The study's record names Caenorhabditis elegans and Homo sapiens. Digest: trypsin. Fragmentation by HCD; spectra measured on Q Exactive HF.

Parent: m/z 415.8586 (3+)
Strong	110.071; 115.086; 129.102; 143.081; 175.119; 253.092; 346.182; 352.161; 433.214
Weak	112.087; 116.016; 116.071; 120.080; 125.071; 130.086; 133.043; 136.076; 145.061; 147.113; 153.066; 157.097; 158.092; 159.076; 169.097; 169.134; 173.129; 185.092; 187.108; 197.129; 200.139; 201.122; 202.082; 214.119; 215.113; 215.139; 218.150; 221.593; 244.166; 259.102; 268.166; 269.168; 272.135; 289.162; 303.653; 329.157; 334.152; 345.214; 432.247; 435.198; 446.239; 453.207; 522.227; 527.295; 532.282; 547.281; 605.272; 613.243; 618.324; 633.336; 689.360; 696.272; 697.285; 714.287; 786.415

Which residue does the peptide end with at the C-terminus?
Arginine [R].

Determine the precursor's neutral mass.
The m/z less the proton mass (1.00728), all multiplied by 3, is 1244.554 Da.

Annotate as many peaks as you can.
175.12 [y1 +R]; 289.16 [y3 +GG]; 346.18 [y4 +G]; 433.21 [y5 +S]; 532.28 [y6 +V]; 633.34 [y7 +T]; 253.09 [b2 +HD]; 352.16 [b3 +V]; 453.21 [b4 +T]; 613.24 [b5 +C[+57.0215]]; 714.29 [b6 +T]; 158.09 [y1-NH3]; 215.11 [y2-NH3]; 272.14 [y3-NH3]; 329.16 [y4-NH3]; 334.15 [b3-H2O]; 435.20 [b4-H2O]; 696.27 [b6-H2O]; 145.06 [internal SG]; 169.10 [internal VS-H2O]; 173.13 [internal VT-CO]; 187.11 [internal VS]; 201.12 [internal VT]; 202.08 [internal SGG]; 259.10 [internal SGGG]; 110.07 [imm H]; 112.09 [imm R-NH3]; 133.04 [imm C(cam)]

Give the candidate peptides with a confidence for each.
1. HDVTC[+57.0215]TVSGGGR	high

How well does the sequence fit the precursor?
The theoretical m/z is 415.8595, which gives an error of -2.3 ppm.